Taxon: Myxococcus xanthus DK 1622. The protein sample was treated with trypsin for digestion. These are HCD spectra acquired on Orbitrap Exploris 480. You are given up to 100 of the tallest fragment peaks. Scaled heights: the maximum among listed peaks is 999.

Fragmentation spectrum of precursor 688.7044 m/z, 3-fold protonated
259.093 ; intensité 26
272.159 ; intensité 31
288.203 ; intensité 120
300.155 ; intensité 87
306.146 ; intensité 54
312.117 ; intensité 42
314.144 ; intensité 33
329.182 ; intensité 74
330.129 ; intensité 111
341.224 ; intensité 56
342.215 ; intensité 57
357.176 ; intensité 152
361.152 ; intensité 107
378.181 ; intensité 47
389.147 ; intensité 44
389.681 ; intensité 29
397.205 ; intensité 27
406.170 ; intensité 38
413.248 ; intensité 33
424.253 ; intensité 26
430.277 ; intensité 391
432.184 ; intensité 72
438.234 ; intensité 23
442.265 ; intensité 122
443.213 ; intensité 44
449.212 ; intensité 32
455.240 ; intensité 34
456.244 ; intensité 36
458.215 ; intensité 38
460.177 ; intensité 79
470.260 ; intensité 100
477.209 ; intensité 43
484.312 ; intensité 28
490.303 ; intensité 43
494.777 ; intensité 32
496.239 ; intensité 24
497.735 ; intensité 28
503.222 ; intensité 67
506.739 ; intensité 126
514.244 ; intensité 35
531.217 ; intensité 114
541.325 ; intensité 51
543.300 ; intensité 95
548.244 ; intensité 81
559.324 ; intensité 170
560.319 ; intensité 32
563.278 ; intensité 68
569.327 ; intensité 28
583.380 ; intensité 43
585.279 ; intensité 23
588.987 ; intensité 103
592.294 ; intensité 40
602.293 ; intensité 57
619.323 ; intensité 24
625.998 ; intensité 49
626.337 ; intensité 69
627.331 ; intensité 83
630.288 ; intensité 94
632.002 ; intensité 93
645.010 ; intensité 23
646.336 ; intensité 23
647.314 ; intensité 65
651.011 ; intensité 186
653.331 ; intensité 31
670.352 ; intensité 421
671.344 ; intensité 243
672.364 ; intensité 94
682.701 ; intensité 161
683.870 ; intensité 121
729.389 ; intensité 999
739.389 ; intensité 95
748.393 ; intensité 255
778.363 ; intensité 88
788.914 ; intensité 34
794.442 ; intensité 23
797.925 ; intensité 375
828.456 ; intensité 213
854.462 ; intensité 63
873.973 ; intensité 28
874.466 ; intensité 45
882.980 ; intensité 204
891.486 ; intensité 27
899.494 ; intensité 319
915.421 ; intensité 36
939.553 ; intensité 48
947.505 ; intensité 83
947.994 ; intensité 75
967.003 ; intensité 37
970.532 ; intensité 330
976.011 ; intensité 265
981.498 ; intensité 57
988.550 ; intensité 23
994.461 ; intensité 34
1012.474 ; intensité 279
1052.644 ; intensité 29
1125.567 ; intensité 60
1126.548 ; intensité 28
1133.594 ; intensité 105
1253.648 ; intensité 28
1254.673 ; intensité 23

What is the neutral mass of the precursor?
That works out to 2063.091 Da: (m/z − 1.00728) × 3.

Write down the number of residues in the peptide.
The peptide is 20 residues long.

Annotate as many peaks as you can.
272.159 [a3], 300.155 [b3], 329.182 [a4], 357.176 [b4], 389.681 [y8²⁺], 442.265 [a5], 449.212 [y9-H2O²⁺], 455.240 [y5], 458.215 [y9²⁺], 470.260 [b5], 484.312 [int. ELKL], 497.735 [y10-H2O²⁺], 506.739 [y10²⁺], 563.278 [y11²⁺], 569.327 [b6], 588.987 [y17³⁺], 592.294 [y6], 627.331 [y12²⁺], 632.002 [y18³⁺], 651.011 [y19³⁺], 682.701 [precursor-H2O³⁺], 683.870 [y13²⁺], 739.389 [y14-H2O²⁺], 748.393 [y14²⁺], 778.363 [y8], 788.914 [y15-H2O²⁺], 797.925 [y15²⁺], 854.462 [y16²⁺], 873.973 [y17-H2O²⁺], 874.466 [y17-NH3²⁺], 882.980 [y17²⁺], 915.421 [y9], 939.553 [b9], 947.505 [y18²⁺], 967.003 [y19-H2O²⁺], 976.011 [y19²⁺], 994.461 [y10-H2O], 1012.474 [y10], 1052.644 [b10], 1125.567 [y11], 1253.648 [y12]

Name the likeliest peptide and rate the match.
IGEGLVELKLPHGEHGGHGK (99%)